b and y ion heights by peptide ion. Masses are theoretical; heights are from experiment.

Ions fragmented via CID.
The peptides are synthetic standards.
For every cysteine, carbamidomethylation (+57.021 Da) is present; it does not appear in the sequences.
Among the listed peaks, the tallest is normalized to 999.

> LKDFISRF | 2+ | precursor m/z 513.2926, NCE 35
166.086 : 40 [y1];
242.186 : 200 [b2];
322.187 : 40 [y2];
357.213 : 140 [b3];
409.219 : 170 [y3];
430.753 : 320 [b7(2+)];
456.751 : 310 [y7(2+)];
504.282 : 210 [b4];
522.303 : 150 [y4];
617.366 : 70 [b5];
669.372 : 250 [y5];
704.398 : 10 [b6];
784.399 : 999 [y6];
860.499 : 90 [b7]

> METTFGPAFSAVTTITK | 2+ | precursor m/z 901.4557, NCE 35
361.245 : 20 [y3];
362.138 : 50 [b3];
462.292 : 50 [y4];
463.186 : 30 [b4];
519.795 : 20 [y10(2+)];
563.340 : 110 [y5];
568.322 : 20 [y11(2+)];
596.832 : 20 [y12(2+)];
610.254 : 90 [b5];
662.408 : 40 [y6];
667.276 : 70 [b6];
670.366 : 60 [y13(2+)];
720.890 : 40 [y14(2+)];
733.445 : 60 [y7];
771.414 : 110 [y15(2+)];
820.477 : 230 [y8];
835.365 : 50 [b8];
967.546 : 130 [y9];
982.434 : 60 [b9];
1038.583 : 20 [y10];
1069.466 : 20 [b10];
1135.636 : 659 [y11];
1140.503 : 10 [b11];
1192.657 : 999 [y12];
1239.571 : 30 [b12];
1339.726 : 220 [y13];
1340.619 : 160 [b13];
1440.773 : 60 [y14];
1441.667 : 50 [b14];
1541.821 : 30 [y15];
1554.751 : 10 [b15];
1655.799 : 10 [b16]

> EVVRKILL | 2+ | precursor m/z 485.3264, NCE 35
229.118 : 121 [b2];
245.186 : 515 [y2];
321.737 : 30 [y5(2+)];
358.270 : 30 [y3];
363.237 : 151 [b6(2+)];
371.271 : 182 [y6(2+)];
419.779 : 999 [b7(2+)];
420.805 : 363 [y7(2+)];
612.383 : 242 [b5];
642.466 : 91 [y5];
725.467 : 696 [b6];
741.535 : 272 [y6];
838.551 : 121 [b7]

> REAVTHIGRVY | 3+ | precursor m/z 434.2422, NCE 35
182.081 : 80 [y1];
279.156 : 20 [b5(2+)];
281.150 : 10 [y2];
286.151 : 20 [b2];
304.182 : 40 [y5(2+)];
347.685 : 629 [b6(2+)];
357.188 : 50 [b3];
372.711 : 420 [y6(2+)];
404.227 : 110 [b7(2+)];
423.235 : 80 [y7(2+)];
456.257 : 160 [b4];
472.769 : 30 [y8(2+)];
494.272 : 999 [y4];
508.288 : 30 [y9(2+)];
510.789 : 30 [b9(2+)];
557.304 : 490 [b5];
560.323 : 60 [b10(2+)];
572.809 : 20 [y10(2+)];
607.356 : 829 [y5];
694.363 : 190 [b6];
744.415 : 60 [y6];
845.463 : 10 [y7]

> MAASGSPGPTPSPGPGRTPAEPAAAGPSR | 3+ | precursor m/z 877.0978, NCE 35
416.225 : 20 [y4];
487.262 : 60 [y5];
505.208 : 30 [b6];
717.876 : 30 [y15(2+)];
726.389 : 70 [y8];
746.387 : 10 [y16(2+)];
756.334 : 10 [b9];
794.913 : 190 [y17(2+)];
803.886 : 270 [b18(2+)];
838.429 : 20 [y18(2+)];
852.412 : 10 [b19(2+)];
855.432 : 40 [y9];
857.382 : 40 [b10];
886.956 : 160 [y19(2+)];
887.931 : 50 [b20(2+)];
937.479 : 10 [y20(2+)];
952.452 : 40 [b21(2+)];
986.006 : 110 [y21(2+)];
1014.516 : 80 [y22(2+)];
1023.522 : 70 [y11];
1041.467 : 30 [b12];
1063.043 : 999 [y23(2+)];
1106.559 : 70 [y24(2+)];
1107.534 : 40 [b25(2+)];
1124.569 : 10 [y12];
1135.070 : 110 [y25(2+)];
1136.045 : 60 [b26(2+)];
1178.586 : 60 [y26(2+)];
1214.104 : 30 [y27(2+)]

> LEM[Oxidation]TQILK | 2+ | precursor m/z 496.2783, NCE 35
147.113 : 60 [y1];
243.134 : 360 [b2];
260.197 : 130 [y2];
373.281 : 120 [y3];
375.215 : 60 [y6(2+)];
390.169 : 70 [b3];
439.736 : 100 [y7(2+)];
501.340 : 20 [y4];
602.387 : 300 [y5];
619.276 : 60 [b5];
732.360 : 150 [b6];
749.423 : 999 [y6];
845.444 : 170 [b7];
878.465 : 120 [y7]

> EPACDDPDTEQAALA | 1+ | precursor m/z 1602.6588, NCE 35
900.304 : 53 [b8];
915.442 : 253 [y9];
1001.352 : 93 [b9];
1030.469 : 27 [y10];
1130.394 : 160 [b10];
1258.453 : 120 [b11];
1305.526 : 53 [y12];
1329.490 : 240 [b12];
1376.563 : 67 [y13];
1400.527 : 466 [b13];
1473.616 : 27 [y14];
1513.611 : 999 [b14]

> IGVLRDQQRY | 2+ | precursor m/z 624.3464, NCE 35
182.081 : 20 [y1];
270.181 : 70 [b3];
338.182 : 50 [y2];
355.167 : 30 [y5(2+)];
383.265 : 30 [b4];
391.730 : 10 [b7(2+)];
433.217 : 10 [y6(2+)];
455.759 : 20 [b8(2+)];
466.241 : 60 [y3];
489.759 : 10 [y7(2+)];
533.809 : 629 [b9(2+)];
539.366 : 150 [b5];
567.804 : 280 [y9(2+)];
594.299 : 959 [y4];
654.393 : 999 [b6];
709.326 : 240 [y5];
782.452 : 80 [b7];
910.510 : 140 [b8];
978.512 : 10 [y7];
1066.612 : 50 [b9]

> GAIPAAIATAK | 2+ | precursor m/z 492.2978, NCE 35
242.150 : 220 [b3];
319.198 : 30 [y3];
371.727 : 999 [y8(2+)];
390.235 : 30 [y4];
410.240 : 10 [b5];
428.269 : 150 [y9(2+)];
463.787 : 20 [y10(2+)];
481.277 : 20 [b6];
503.319 : 20 [y5];
574.356 : 20 [y6];
594.361 : 30 [b7];
645.393 : 20 [y7];
665.398 : 40 [b8];
742.446 : 949 [y8];
837.483 : 10 [b10];
855.530 : 20 [y9]

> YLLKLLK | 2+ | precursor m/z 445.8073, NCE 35
147.113 : 40 [y1];
260.197 : 30 [y2];
277.155 : 260 [b2];
307.734 : 10 [y5(2+)];
364.276 : 70 [y6(2+)];
373.281 : 70 [y3];
390.239 : 30 [b3];
501.376 : 130 [y4];
518.334 : 20 [b4];
614.460 : 999 [y5];
631.418 : 50 [b5];
727.544 : 120 [y6];
744.502 : 180 [b6]

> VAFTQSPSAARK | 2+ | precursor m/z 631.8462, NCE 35
303.214 : 50 [y2];
318.181 : 50 [b3];
358.706 : 40 [y7(2+)];
374.251 : 60 [y3];
419.229 : 80 [b4];
422.735 : 30 [y8(2+)];
445.288 : 30 [y4];
473.259 : 260 [y9(2+)];
532.320 : 40 [y5];
547.287 : 999 [b5];
558.793 : 30 [b11(2+)];
582.312 : 280 [y11(2+)];
716.405 : 679 [y7];
818.404 : 20 [b8];
844.464 : 320 [y8];
889.441 : 20 [b9];
945.511 : 220 [y9];
1092.580 : 80 [y10];
1116.580 : 70 [b11]

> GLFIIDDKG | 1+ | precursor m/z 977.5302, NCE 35
318.181 : 509 [b3];
319.161 : 150 [y3];
431.265 : 999 [b4];
434.188 : 340 [y4];
544.349 : 789 [b5];
547.272 : 529 [y5];
659.376 : 380 [b6];
660.356 : 410 [y6];
774.403 : 809 [b7];
807.425 : 500 [y7];
902.498 : 500 [b8];
920.509 : 50 [y8]

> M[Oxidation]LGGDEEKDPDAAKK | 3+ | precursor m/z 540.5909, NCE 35
261.127 : 60 [b2];
315.184 : 170 [y6(2+)];
372.698 : 20 [y7(2+)];
417.282 : 40 [y4];
436.745 : 20 [y8(2+)];
490.197 : 20 [b5];
496.205 : 100 [b9(2+)];
501.267 : 70 [y9(2+)];
532.309 : 10 [y5];
565.788 : 40 [y10(2+)];
602.245 : 20 [b11(2+)];
619.239 : 20 [b6];
623.302 : 10 [y11(2+)];
629.362 : 140 [y6];
651.812 : 40 [y12(2+)];
673.282 : 20 [b13(2+)];
680.323 : 999 [y13(2+)];
737.330 : 110 [b14(2+)];
744.389 : 30 [y7];
748.282 : 10 [b7];
991.404 : 50 [b9]

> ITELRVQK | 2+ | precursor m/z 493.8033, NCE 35
147.113 : 40 [y1];
215.139 : 180 [b2];
275.171 : 30 [y2];
322.216 : 70 [y5(2+)];
344.182 : 40 [b3];
356.721 : 30 [b6(2+)];
374.240 : 70 [y3];
386.737 : 220 [y6(2+)];
420.751 : 90 [b7(2+)];
437.261 : 999 [y7(2+)];
457.266 : 100 [b4];
530.341 : 190 [y4];
613.367 : 130 [b5];
643.425 : 330 [y5];
712.435 : 150 [b6];
772.468 : 719 [y6];
840.494 : 390 [b7];
873.515 : 280 [y7]